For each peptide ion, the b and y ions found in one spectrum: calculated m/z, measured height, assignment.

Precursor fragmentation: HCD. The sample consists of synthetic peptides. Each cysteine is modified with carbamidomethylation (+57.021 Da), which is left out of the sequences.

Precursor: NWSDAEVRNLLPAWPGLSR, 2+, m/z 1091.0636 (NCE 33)
175.119 13 y1
262.151 2 y2
301.130 5 b2
529.309 22 y5
690.399 2 y12++
698.354 5 b12++
715.389 6 y6
739.933 47 y13++
804.454 2 y14++
839.973 100 y15++
883.478 34 y8
897.487 2 y16++
941.003 2 y17++
958.438 8 b8
996.562 9 y9
1072.481 5 b9
1109.647 7 y10
1185.565 4 b10
1223.690 10 y11
1298.649 16 b11
1466.739 4 b13
1652.818 6 b14

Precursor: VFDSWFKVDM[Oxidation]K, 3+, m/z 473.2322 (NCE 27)
147.113 4 y1
247.144 10 b2
294.148 32 y2
318.673 1 y5++
362.171 1 b3
392.207 1 y6++
409.175 5 y3
449.203 1 b4
485.247 8 y7++
508.244 9 y4
528.763 30 y8++
562.774 1 b9++
586.276 75 y9++
635.282 1 b5
636.339 11 y5
659.810 100 y10++
783.407 15 y6
910.446 2 b7
969.486 4 y7
1056.518 3 y8
1171.545 1 y9

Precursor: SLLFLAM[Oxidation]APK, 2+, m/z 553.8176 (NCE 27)
147.113 1 y1
201.123 71 b2
244.166 9 y2
314.207 40 b3
315.203 9 y3
323.683 2 y6++
397.217 5 y7++
453.760 19 y8++
461.276 9 b4
462.238 9 y4
533.275 43 y5
574.360 3 b5
645.397 1 b6
646.359 73 y6
793.428 100 y7
863.470 1 b8
906.512 58 y8

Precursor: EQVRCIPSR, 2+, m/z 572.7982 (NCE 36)
175.119 82 y1
258.108 31 b2
262.151 13 y2
359.204 100 y3
394.713 6 y6++
444.248 6 y7++
472.288 27 y4
508.277 60 y8++
513.278 19 b4
632.318 52 y5
673.309 24 b5
786.393 60 b6
970.477 30 b8

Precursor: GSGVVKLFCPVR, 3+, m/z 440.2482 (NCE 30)
145.061 33 b2
175.119 22 y1
186.124 7 y3++
202.082 2 b3
266.139 3 y4++
301.151 3 b4
339.673 7 y5++
371.240 71 y3
460.263 52 y7++
509.797 39 y8++
531.271 38 y4
587.842 47 y10++
678.339 74 y5
791.423 100 y6
919.518 29 y7
1018.587 4 y8

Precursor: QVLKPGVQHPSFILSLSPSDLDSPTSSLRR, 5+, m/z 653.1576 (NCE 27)
175.119 2 y1
228.134 4 b2
341.218 4 b3
408.738 1 y7++
440.247 1 b12+++
452.254 13 y8++
477.579 45 y13+++
506.590 12 y14+++
509.767 7 y9++
515.636 1 b14+++
544.647 4 b15+++
566.309 12 y10++
611.352 4 b17+++
623.823 9 y11++
659.867 6 b12++
667.339 20 y12++
715.865 100 y13++
759.381 32 y14++
772.951 13 b14++
815.923 7 y15++
816.467 13 b15++
816.469 13 y7
850.515 1 b8
859.439 9 y16++
873.009 4 b16++
903.501 3 y8
915.981 2 y17++
916.525 5 b17++
987.573 2 b9

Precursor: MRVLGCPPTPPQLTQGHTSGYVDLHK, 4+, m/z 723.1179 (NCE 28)
147.113 11 y1
284.172 16 y2
359.180 12 b6++
397.256 17 y3
407.707 14 b7++
416.222 6 y7++
456.233 8 b8++
506.757 19 b9++
555.283 5 b10++
557.323 5 b5
594.304 10 y16+++
626.655 58 y17+++
717.353 94 b6
724.381 4 b13++
725.039 14 y20+++
778.383 5 y21+++
778.397 5 y14++
797.390 7 y22+++
814.406 4 b7
831.436 6 y7
842.426 6 y15++
867.445 7 b16++
890.952 32 y16++
911.459 5 b8
918.468 7 y8
939.479 100 y17++
986.498 5 b18++
1012.507 36 b9
1019.516 7 y9
1038.529 8 y19++
1213.596 5 y11

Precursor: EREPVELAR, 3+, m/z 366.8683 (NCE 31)
175.119 43 y1
180.124 3 y3++
208.100 4 b3++
246.156 36 y2
256.627 2 b4++
286.151 16 b2
359.240 54 y3
415.194 68 b3
488.283 100 y4
512.246 55 b4
587.351 6 y5
611.315 19 b5
684.404 1 y6
740.357 6 b6

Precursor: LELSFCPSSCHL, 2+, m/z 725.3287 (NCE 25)
243.134 76 b2
269.161 4 y2
356.218 17 b3
429.191 4 y3
430.673 4 y7++
443.250 11 b4
504.207 7 y8++
516.224 5 y4
547.723 4 y9++
590.318 6 b5
603.255 6 y5
604.265 39 y10++
659.781 3 b11++
668.787 5 y11++
700.308 100 y6
750.349 8 b6
860.339 58 y7
934.434 1 b8
1007.407 43 y8
1094.439 72 y9
1207.523 42 y10
1318.555 1 b11
1336.566 3 y11

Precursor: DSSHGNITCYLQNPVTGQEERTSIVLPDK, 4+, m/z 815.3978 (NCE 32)
147.113 20 y1
180.100 2 y3++
262.140 10 y2
359.193 100 y3
406.680 3 b8++
427.157 4 b4
472.277 21 y4
484.179 3 b5
486.696 4 b9++
568.227 10 b10++
571.345 8 y5
579.330 3 y10++
590.320 16 y16+++
598.222 9 b6
624.769 3 b11++
628.334 4 y17+++
711.306 23 b7
736.391 12 y13++
786.915 31 y14++
812.353 8 b8
816.413 15 y21+++
836.449 11 y15++
884.976 80 y16++
941.997 29 y17++
972.384 25 b9
1006.026 18 y18++
1062.568 8 y19++
1135.447 30 b10
1248.531 15 b11
1376.590 5 b12
1471.775 4 y13
1572.823 4 y14

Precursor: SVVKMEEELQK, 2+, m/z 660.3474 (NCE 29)
147.113 30 y1
187.108 66 b2
275.171 16 y2
286.176 15 b3
388.255 14 y3
414.271 4 b4
517.298 13 y4
517.763 55 y8++
545.312 10 b5
567.297 63 y9++
616.831 6 y10++
646.341 16 y5
674.354 8 b6
775.383 32 y6
803.397 7 b7
906.424 100 y7
932.439 20 b8
1034.519 54 y8
1045.523 15 b9
1133.587 29 y9
1173.582 9 b10

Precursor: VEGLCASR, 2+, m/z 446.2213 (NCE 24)
175.119 2 y1
229.118 37 b2
247.113 3 y4++
262.151 6 y2
286.140 16 b3
303.655 1 y5++
332.166 1 y6++
333.188 11 y3
396.687 4 y7++
399.224 3 b4
493.219 33 y4
559.254 1 b5
606.303 4 y5
663.324 100 y6
792.367 29 y7

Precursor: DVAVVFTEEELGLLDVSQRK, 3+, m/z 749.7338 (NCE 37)
147.113 6 y1
215.103 100 b2
286.140 95 b3
303.214 6 y2
385.208 27 b4
518.305 22 y4
617.373 30 y5
693.883 7 y12++
732.393 30 b7
732.400 30 y6
808.928 12 y14++
845.484 27 y7
882.462 9 y15++
958.568 12 y8
1015.589 63 y9
1128.674 28 y10
1257.716 14 y11
1386.759 12 y12
1616.849 10 y14